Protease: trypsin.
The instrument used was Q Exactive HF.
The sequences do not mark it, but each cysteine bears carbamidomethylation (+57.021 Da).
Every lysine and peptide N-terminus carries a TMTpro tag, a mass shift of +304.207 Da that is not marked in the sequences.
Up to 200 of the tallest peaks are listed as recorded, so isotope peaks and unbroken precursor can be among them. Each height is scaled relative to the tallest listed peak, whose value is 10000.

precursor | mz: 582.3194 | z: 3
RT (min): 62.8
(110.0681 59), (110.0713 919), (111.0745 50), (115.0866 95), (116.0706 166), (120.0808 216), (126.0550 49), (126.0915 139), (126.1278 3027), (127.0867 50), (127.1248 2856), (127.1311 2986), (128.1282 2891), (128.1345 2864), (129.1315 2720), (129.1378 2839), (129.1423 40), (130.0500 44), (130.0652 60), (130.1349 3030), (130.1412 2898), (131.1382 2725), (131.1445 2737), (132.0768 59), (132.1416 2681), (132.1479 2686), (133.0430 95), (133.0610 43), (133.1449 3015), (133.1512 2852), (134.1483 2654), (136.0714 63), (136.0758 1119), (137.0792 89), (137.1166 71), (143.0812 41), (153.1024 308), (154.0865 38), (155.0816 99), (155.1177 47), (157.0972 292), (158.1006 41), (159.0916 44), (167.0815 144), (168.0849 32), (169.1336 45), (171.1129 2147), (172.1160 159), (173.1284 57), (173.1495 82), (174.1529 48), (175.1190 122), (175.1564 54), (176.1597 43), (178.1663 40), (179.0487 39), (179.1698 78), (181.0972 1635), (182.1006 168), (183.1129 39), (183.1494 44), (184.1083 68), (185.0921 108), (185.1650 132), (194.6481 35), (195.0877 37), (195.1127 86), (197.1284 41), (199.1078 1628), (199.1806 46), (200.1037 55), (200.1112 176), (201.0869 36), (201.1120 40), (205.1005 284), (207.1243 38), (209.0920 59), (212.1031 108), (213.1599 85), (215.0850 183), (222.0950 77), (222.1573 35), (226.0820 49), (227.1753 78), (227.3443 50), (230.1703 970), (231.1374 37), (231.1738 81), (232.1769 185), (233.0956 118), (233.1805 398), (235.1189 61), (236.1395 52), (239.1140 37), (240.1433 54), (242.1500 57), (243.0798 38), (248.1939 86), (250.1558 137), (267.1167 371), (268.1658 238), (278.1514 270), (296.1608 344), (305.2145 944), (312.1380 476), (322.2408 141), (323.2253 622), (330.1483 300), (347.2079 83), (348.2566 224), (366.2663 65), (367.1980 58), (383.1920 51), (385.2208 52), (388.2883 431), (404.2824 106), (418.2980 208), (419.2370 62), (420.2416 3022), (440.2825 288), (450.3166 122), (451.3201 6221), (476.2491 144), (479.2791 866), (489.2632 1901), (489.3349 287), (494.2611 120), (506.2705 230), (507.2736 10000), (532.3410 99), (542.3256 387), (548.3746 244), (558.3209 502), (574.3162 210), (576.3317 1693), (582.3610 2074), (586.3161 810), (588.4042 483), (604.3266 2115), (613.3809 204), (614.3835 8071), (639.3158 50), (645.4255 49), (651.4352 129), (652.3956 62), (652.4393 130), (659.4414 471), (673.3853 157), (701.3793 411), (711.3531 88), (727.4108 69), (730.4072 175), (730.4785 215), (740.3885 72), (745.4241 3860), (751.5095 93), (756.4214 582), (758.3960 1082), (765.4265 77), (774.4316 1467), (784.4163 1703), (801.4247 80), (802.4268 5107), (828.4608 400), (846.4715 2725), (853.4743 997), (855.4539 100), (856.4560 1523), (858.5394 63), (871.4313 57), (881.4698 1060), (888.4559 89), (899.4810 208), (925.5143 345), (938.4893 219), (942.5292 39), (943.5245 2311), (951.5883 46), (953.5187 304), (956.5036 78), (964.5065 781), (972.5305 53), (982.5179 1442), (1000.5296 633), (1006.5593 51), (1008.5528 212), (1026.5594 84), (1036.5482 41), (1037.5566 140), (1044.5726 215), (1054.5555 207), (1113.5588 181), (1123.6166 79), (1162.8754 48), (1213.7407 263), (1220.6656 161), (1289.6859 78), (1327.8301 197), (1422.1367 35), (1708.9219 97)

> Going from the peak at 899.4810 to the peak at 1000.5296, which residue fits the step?
Difference 101.0486, in line with threonine (T) (residue mass 101.0477).

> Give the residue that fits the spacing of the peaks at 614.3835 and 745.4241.
Measured gap 131.0406 versus residue mass 131.0405: a match to methionine (M).

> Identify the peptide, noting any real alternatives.
DSPPTPTMYK
Reliability: 99%
Also possible: none in contention

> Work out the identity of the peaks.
{"126.1278": "reporter ion", "127.1248": "reporter ion", "127.1311": "reporter ion", "128.1282": "reporter ion", "128.1345": "reporter ion", "129.1315": "reporter ion", "129.1378": "reporter ion", "129.1423": "reporter ion", "130.1349": "reporter ion", "130.1412": "reporter ion", "131.1382": "reporter ion", "131.1445": "reporter ion", "132.1416": "reporter ion", "132.1479": "reporter ion", "133.1449": "reporter ion", "133.1512": "reporter ion", "134.1483": "reporter ion", "136.0758": "immonium Y", "137.0792": "immonium Y iso1", "157.0972": "internal SP-CO", "158.1006": "internal SP-CO iso1", "167.0815": "internal SP-H2O", "168.0849": "internal SP-H2O iso1", "171.1129": "internal PT-CO", "172.1160": "internal PT-CO iso1", "181.0972": "internal PT-H2O", "182.1006": "internal PT-H2O iso1", "185.0921": "internal SP", "195.1127": "internal PP", "199.1078": "internal PT", "200.1112": "internal PT iso1", "201.1120": "internal PT iso2", "205.1005": "internal TM-CO", "215.0850": "internal TM-H2O", "233.0956": "internal TM", "278.1514": "internal PPT-H2O", "296.1608": "internal PPT", "305.2145": "whole tag", "312.1380": "internal PTM-H2O", "330.1483": "internal PTM", "383.1920": "internal SPPT", "420.2416": "b1", "451.3201": "y1", "479.2791": "a2", "489.2632": "b2-H2O", "494.2611": "internal PPTPT", "507.2736": "b2", "576.3317": "a3", "586.3161": "b3-H2O", "604.3266": "b3", "614.3835": "y2", "673.3853": "a4", "701.3793": "b4", "727.4108": "y3-H2O", "745.4241": "y3", "774.4316": "a5", "784.4163": "b5-H2O", "802.4268": "b5", "828.4608": "y4-H2O", "846.4715": "y4", "881.4698": "b6-H2O", "899.4810": "b6", "925.5143": "y5-H2O", "943.5245": "y5", "972.5305": "a7", "982.5179": "b7-H2O", "1000.5296": "b7", "1026.5594": "y6-H2O", "1044.5726": "y6", "1113.5588": "b8-H2O", "1123.6166": "y7-H2O", "1220.6656": "y8-H2O"}

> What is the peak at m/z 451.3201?
Ion: y1. m/z: 451.3201. Corresponds to the last residue (K), charge 1+.

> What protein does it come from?
Palmitoyltransferase ZDHHC5 (Zdhhc5, Q2THW7), residues 344 to 353.

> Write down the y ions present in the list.
y1, y2, y3, y4, y5 and y6.

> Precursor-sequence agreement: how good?
Calculation gives m/z 582.3194, hence an error of +0.1 ppm.